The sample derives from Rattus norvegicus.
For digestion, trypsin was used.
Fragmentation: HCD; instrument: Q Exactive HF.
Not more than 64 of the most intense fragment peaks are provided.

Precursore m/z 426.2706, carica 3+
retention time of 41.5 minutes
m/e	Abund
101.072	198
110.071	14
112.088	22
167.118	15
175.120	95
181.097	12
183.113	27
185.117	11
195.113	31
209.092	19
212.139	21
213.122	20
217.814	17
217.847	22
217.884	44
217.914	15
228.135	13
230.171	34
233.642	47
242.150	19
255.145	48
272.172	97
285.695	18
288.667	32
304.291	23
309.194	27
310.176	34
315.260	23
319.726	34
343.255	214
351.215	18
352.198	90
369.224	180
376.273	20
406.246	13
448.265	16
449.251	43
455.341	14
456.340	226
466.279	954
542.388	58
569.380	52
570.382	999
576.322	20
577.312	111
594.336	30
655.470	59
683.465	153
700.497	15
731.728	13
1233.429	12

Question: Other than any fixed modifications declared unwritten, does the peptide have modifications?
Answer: Yes. Modification entry: a TMT 6/10/11-plex tag on the N-terminus.

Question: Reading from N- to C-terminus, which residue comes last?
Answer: R, arginine.

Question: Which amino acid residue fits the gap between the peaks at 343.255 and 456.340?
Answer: Gap of 113.085 observed, consistent with residue mass 113.084 for leucine or isoleucine (L/I).

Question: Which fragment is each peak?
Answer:
imm. Q: 101.072
imm. R-NH3: 112.088
int PP-CO: 167.118
y(1): 175.120
y(3)++: 185.117
int PP: 195.113
int LN: 228.135
cleaved tag: 230.171
y(4)++: 233.642
int IQ: 242.150
y(2)-NH3: 255.145
y(2): 272.172
a(1): 315.260
b(1): 343.255
y(3)-H2O: 351.215
y(3)-NH3: 352.198
y(3): 369.224
y(4)-H2O: 448.265
y(4)-NH3: 449.251
b(2): 456.340
y(4): 466.279
a(3): 542.388
b(3): 570.382
y(5)-NH3: 577.312
y(5): 594.336
a(4): 655.470
b(4): 683.465

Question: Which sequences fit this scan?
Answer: [TMT6plex]-LLNIQPPPR (99%)

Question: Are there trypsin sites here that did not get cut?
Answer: Zero.